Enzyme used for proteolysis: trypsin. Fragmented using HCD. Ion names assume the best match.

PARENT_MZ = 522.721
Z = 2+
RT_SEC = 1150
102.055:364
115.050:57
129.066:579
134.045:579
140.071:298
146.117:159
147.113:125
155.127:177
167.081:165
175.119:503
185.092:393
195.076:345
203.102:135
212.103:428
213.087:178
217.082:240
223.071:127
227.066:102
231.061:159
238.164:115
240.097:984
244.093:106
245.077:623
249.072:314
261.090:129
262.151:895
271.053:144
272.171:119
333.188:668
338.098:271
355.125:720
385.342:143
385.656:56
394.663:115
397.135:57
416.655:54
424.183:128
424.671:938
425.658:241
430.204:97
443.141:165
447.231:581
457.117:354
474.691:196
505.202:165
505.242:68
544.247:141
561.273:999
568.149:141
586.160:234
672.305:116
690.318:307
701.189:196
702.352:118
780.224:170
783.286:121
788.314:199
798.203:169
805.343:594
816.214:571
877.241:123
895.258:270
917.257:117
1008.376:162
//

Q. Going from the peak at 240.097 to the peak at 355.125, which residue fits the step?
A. The peaks are 115.028 apart, matching aspartate (D) with residue mass 115.027.

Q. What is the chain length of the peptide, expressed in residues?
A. Peptide length = 9 residues.

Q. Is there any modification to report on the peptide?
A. Yes (cyclisation to pyroglutamate on the N-terminus).

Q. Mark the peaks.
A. 102.055 = Imm-E | 175.119 = y1 | 212.103 = a2 | 217.082 = internal DE-CO | 223.071 = b2-NH3 | 227.066 = internal DE-H2O | 240.097 = b2 | 244.093 = internal QD | 245.077 = internal DE | 262.151 = y2 | 333.188 = y3 | 338.098 = b3-NH3 | 355.125 = b3 | 394.663 = y7-NH3++ | 430.204 = y4-NH3 | 447.231 = y4 | 544.247 = y5-NH3 | 561.273 = y5 | 672.305 = y6-H2O | 690.318 = y6 | 783.286 = b7 | 788.314 = y7-NH3 | 805.343 = y7

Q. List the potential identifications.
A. (-17.03)-QQDENNASR
Conf.: high